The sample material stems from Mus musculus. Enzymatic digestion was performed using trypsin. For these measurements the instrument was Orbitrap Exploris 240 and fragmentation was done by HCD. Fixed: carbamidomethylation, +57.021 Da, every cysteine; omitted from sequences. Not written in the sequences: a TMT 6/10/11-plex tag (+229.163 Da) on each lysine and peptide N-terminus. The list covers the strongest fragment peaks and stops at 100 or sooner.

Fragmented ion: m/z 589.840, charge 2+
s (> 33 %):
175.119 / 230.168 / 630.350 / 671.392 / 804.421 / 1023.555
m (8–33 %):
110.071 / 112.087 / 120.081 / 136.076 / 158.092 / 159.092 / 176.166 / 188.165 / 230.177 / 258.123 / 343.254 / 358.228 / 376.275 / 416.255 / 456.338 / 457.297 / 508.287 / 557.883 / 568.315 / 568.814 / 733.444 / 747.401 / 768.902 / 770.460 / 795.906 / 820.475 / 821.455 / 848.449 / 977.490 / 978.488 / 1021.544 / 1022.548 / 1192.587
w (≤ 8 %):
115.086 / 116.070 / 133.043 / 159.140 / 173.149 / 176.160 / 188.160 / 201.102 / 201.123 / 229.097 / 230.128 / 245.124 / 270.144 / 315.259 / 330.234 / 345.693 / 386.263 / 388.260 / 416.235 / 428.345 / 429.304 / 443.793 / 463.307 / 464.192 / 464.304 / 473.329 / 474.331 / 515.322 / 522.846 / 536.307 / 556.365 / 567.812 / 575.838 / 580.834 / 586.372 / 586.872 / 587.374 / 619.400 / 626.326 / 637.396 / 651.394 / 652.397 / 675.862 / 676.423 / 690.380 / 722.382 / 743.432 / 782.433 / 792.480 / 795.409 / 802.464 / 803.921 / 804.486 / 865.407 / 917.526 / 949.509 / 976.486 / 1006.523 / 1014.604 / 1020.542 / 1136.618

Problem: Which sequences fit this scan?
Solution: QVVDVFSR
Match confidence: 0.99

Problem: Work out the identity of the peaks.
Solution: 804.421 [y7-NH3], 175.119 [y1], 230.168 [cleaved tag], 671.392 [b4], 508.287 [y4], 120.081 [imm. F], 358.228 [b1], 158.092 [y1-NH3], 770.460 [b5], 112.087 [imm. R-NH3], 457.297 [b2], 821.455 [y7], 330.234 [a1], 245.124 [y2-NH3], 722.382 [y6], 556.365 [b3], 580.834 [precursor-H2O^2], 917.526 [b6], 429.304 [a2]

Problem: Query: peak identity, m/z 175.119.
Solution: The signal at m/z 175.119 corresponds to y1, namely the last residue (R), charge 1+.